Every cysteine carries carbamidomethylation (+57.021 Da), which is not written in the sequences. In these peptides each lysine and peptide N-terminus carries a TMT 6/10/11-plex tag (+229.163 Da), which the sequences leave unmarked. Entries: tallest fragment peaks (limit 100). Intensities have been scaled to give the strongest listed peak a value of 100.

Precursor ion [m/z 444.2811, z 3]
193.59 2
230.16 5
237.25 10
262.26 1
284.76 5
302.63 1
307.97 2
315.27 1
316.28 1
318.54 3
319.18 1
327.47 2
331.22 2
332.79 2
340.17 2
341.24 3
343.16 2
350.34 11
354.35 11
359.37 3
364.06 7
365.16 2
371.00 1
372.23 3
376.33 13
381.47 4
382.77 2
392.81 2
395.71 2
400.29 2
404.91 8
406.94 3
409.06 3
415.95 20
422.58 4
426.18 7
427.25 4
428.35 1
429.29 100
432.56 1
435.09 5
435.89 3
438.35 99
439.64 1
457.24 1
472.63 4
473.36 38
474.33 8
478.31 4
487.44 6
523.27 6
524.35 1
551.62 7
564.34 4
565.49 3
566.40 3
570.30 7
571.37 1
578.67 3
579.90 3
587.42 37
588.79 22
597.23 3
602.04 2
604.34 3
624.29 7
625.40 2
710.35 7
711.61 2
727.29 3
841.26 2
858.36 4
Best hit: QVLHTFK (95%)
Mods: only the fixed ones
Cleavages seen: 5 of 6
Protein match: Fibronectin type III and SPRY domain-containing protein 1 (FSD1, Q9BTV5)
Protein positions: 442-448
Observed mass: 1329.821 Da
Annotated peaks:
mz,ion
354.35,b4++
376.33,y1
429.29,a2
487.44,y6++
523.27,y2
524.35,y2 isotope
570.30,b3
571.37,b3 isotope
624.29,y3
625.40,y3 isotope

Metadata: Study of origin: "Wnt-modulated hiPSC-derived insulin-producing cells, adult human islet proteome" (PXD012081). The sample was sourced from Homo sapiens. The sample: run type: fraction series; material: hiPSC-derived pancreatic endocrine cells and adult pancreatic islets (mixed in TMT pool); extract: basic pH reversed-phase peptide fraction. Proteins were proteolysed with trypsin. Spectra were acquired by CID fragmentation; the instrument was Orbitrap Fusion. Fragments were measured at unit resolution, so match them within 0.5 m/z.